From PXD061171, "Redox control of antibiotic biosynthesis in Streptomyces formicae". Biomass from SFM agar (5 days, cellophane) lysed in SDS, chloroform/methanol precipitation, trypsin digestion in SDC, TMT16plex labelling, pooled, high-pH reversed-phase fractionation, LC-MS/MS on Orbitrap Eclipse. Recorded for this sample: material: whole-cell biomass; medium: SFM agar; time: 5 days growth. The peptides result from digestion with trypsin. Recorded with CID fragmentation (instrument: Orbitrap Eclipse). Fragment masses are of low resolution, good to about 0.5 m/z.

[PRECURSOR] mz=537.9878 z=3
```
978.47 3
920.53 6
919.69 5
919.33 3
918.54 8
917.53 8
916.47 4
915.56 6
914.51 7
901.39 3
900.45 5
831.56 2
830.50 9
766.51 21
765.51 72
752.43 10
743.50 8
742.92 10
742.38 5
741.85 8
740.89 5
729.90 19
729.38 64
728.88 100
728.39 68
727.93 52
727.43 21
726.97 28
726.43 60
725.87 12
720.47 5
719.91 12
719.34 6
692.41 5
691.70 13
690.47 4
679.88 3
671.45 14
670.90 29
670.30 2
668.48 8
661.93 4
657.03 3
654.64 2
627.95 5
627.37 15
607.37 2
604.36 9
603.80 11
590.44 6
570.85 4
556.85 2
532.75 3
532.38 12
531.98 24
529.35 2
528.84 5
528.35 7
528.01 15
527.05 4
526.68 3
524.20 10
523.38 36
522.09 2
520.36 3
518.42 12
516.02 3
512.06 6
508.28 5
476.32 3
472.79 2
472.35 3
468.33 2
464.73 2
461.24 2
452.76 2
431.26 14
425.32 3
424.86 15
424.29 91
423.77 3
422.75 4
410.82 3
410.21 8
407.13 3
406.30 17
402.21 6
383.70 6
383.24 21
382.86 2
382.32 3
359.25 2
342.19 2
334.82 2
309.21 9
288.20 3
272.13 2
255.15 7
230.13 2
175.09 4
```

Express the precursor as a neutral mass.
Multiplying (m/z − 1.00728) by 3 gives a neutral mass of 1610.942 Da.

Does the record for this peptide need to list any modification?
Yes, specifically a TMTpro tag on the N-terminus.

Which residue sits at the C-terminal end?
Arginine (R)

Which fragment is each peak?
175.09 y1
359.25 y3
472.35 y4
668.48 y6
765.51 y7
383.24 y7^2+
603.80 y11^2+
406.30 b1
590.44 b3
424.29 b5^2+
627.37 b9^2+
670.90 b10^2+
719.91 b11^2+
830.50 b5-NH3
531.98 precursor-H2O^3+
407.13 b1 M+1
766.51 y7 M+1
831.56 b5-NH3 M+1

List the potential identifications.
(tmtpro)-TPSTRPPVLSPR
Probability correct: 99%
Other contenders: none

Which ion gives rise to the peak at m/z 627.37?
m/z 627.37 = b9^2+; the first 9 residues (TPSTRPPVL), charge 2+.

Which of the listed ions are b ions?
b1, b3, b5, b9, b10 and b11.

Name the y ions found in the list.
y1, y3, y4, y6, y7 and y11.

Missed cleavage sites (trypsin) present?
Missed cleavages: none.